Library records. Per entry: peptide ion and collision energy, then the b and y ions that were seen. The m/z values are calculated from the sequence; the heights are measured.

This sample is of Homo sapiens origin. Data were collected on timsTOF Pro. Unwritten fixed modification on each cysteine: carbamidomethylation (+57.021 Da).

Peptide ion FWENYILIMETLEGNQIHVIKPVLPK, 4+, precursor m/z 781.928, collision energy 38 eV
- 244.166[999] [y2]
- 334.155[223] [b2]
- 357.250[187] [y3]
- 515.842[196] [y9++]
- 553.371[98] [y5]
- 577.241[125] [b4]
- 681.466[375] [y6]
- 721.946[606] [y13++]
- 740.304[196] [b5]
- 786.467[981] [y14++]
- 843.009[473] [y15++]
- 853.388[330] [b6]
- 893.533[98] [y16++]
- 893.618[223] [y8]
- 958.054[107] [y17++]
- 966.472[580] [b7]
- 1023.574[232] [y18++]
- 1030.677[490] [y9]
- 1079.556[250] [b8]
- 1080.116[348] [y19++]
- 1136.658[187] [y20++]
- 1286.667[89] [b21++]

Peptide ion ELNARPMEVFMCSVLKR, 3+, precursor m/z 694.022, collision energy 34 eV
- 303.214[504] [y2]
- 381.718[578] [y6++]
- 416.298[202] [y3]
- 447.238[412] [y7++]
- 515.366[257] [y4]
- 520.763[275] [b9++]
- 520.773[522] [y8++]
- 584.315[220] [b5]
- 602.398[999] [y5]
- 634.828[440] [y10++]
- 748.875[486] [y12++]
- 762.429[596] [y6]
- 893.470[440] [y7]
- 941.451[660] [b8]
- 1040.519[247] [b9]
- 1040.538[403] [y8]

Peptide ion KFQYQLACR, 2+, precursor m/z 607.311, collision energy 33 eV
- 404.229[525] [b3]
- 406.187[295] [y3]
- 567.293[781] [b4]
- 647.329[128] [y5]
- 810.393[307] [y6]
- 938.451[999] [y7]
- 1085.520[128] [y8]

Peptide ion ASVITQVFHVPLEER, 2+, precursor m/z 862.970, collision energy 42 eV
- 304.162[375] [y2]
- 371.229[888] [b4]
- 472.277[500] [b5]
- 600.335[139] [b6]
- 643.341[999] [y5]
- 699.404[721] [b7]
- 742.409[347] [y6]
- 879.468[916] [y7]
- 983.531[430] [b9]
- 1026.537[458] [y8]
- 1082.599[555] [b10]
- 1125.605[763] [y9]
- 1253.664[500] [y10]
- 1354.711[472] [y11]

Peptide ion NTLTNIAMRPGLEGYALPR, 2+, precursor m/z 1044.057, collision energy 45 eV
- 216.098[622] [b2]
- 272.172[999] [y2]
- 329.182[434] [b3]
- 657.357[490] [b6]
- 676.378[471] [y6]
- 728.394[471] [b7]
- 805.420[189] [y7]
- 1015.535[811] [b9]
- 1072.579[679] [y10]
- 1411.736[377] [b13]